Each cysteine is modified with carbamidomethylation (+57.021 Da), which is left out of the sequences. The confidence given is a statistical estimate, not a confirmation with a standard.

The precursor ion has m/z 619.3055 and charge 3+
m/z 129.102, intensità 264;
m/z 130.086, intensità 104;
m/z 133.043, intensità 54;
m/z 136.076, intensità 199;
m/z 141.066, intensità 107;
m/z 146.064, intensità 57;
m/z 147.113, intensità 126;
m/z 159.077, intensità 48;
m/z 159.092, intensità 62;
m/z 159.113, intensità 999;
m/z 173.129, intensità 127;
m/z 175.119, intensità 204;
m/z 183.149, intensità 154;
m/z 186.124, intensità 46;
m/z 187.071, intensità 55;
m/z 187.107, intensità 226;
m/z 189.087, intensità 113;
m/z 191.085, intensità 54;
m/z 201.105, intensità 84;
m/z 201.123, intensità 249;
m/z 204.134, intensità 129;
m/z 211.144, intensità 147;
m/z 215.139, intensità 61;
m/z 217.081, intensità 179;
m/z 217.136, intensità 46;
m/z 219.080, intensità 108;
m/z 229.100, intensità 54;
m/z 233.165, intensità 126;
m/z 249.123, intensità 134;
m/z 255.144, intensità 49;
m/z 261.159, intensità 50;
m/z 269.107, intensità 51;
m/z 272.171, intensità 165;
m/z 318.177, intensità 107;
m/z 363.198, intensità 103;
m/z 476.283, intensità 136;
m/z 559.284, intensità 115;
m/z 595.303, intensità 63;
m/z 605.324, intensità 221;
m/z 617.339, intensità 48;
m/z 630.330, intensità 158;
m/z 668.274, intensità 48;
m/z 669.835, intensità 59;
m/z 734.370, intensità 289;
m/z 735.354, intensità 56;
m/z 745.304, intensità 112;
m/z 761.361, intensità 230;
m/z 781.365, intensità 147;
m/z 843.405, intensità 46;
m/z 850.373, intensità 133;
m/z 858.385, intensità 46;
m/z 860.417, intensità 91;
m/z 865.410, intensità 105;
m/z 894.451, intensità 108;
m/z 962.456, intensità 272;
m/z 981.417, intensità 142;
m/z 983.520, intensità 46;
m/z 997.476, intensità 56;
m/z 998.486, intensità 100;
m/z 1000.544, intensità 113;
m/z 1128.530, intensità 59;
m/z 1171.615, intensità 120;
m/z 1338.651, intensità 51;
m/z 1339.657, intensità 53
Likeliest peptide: ADMNVHLLPMEELTSR [confident, 99%]
Molecular formula: C78H130N22O26S2 | Theoretical neutral mass: 1854.8968 Da | Explained intensity: 23% | Backbone bonds with an ion: 10 of 15 | Source protein: Protein phosphatase Slingshot homolog 2 (Ssh2, Q5SW75) | Location: 604-619 | Organism: Mus musculus | Observed mass: 1854.895 Da | Residues whose order the peaks leave open: A1-D2, M3-H6, T14-S15
What each peak is:
mz,ion
159.08,a(2)
175.12,y(1)
187.07,b(2)
363.20,y(3)
476.28,y(4)
605.32,y(5)
668.27,b(6)
734.37,y(6)
781.37,b(7)
865.41,y(7)
894.45,b(8)
962.46,y(8)
1171.62,y(10)-NH3

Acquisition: Source organism: Mus musculus. Sample details: material: whole brain lysate immunoprecipitate; treatment: anti-Gαo IP, GDP; dose: 100 µM nucleotide; extract: gel plug in-gel tryptic digest. Digestion protease: trypsin. Spectra from Q Exactive Plus, fragmentation method HCD.